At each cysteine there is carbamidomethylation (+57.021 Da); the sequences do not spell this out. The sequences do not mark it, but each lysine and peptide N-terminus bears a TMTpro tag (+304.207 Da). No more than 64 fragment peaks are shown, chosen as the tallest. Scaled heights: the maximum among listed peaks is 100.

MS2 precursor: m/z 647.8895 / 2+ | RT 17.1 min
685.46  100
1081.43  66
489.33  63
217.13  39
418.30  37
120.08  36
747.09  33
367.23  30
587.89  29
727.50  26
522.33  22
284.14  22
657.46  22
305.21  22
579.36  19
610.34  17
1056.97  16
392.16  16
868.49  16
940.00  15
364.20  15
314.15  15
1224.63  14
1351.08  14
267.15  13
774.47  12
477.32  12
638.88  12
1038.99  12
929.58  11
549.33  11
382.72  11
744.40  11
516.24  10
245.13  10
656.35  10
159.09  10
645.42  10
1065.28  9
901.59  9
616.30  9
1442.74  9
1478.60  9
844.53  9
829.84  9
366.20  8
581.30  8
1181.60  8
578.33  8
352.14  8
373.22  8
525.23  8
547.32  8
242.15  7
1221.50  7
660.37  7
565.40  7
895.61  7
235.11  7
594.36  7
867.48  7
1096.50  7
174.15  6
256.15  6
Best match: LAPVPFFSL
Match confidence: highly likely, 95%
Other contenders: none close
Formula: C59[13C]7H100N10[15N]2O14
Calculated mass: 1293.7658 Da
Explained intensity: 29%
Protein's organism: Homo sapiens
Measured neutral mass: 1293.764 Da
Specificity: one end was not made by the enzyme
Interpreted peaks: immonium F = 120.08, tag ion = 305.21, y3 = 366.20, b1 = 418.30, b2 = 489.33, precursor-H2O^2 = 638.88, a4 = 657.46, b4 = 685.46, b6 = 929.58

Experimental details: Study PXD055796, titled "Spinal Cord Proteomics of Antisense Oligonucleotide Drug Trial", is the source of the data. Sample: Homo sapiens. Recorded for this sample: run type: fraction series; material: spinal cord tissue; extract: high-pH reversed-phase peptide fraction; fraction: 43. The proteins were cleaved with trypsin. The fragmentation method was HCD, and the measurements were made on Orbitrap Astral.